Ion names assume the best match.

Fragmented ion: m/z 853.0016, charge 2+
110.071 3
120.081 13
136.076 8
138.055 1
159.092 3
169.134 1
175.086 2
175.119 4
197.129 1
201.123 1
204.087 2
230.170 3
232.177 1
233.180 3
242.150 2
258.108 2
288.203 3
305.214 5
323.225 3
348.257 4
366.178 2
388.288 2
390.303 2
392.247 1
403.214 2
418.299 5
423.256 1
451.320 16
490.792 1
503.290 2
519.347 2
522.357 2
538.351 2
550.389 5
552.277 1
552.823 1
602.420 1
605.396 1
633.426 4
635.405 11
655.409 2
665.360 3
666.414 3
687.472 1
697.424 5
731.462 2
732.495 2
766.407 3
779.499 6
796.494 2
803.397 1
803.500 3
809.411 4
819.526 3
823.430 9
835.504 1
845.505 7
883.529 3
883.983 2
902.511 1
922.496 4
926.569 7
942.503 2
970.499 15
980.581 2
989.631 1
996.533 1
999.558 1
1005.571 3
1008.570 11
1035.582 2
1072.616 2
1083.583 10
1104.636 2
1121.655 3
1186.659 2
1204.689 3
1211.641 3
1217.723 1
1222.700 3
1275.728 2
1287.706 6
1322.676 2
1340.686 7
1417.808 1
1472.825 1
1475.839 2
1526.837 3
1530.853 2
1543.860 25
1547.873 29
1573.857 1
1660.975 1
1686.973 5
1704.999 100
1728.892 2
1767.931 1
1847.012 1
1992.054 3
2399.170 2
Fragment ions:
- 175.12: y1 +R
- 288.20: y2 +L
- 902.51: y7
- 1072.62: y9 +GI
- 1186.66: y10 +N
- 1287.71: y11 +T
- 418.30: b1 +[TMTpro]-L
- 519.35: b2 +T
- 803.50: b5 +NGI
- 1005.57: b6 +W[Oxidation]
- 1104.64: b7 +V
- 1217.72: b8 +L
- 1417.81: b10 +AE
- 390.30: a1
- 605.40: a3
- 1705.00: precursor
- 159.09: imm W
- 305.21: intact tag
Call: [TMTpro]-LTNGIW[Oxidation]VLAELR, probability 40%; else other, probability 60%
Observed mass: 1703.989 Da

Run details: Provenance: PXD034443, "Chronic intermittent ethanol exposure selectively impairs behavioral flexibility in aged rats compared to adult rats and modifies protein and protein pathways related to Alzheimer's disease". The sample comes from Rattus norvegicus. Experimental condition: material: hippocampus; time: aged (70 weeks old at start); tmt mix: ethanol gavage and water gavage rats; fraction: 5. Cleaved with trypsin. Analysis was carried out on Q Exactive HF.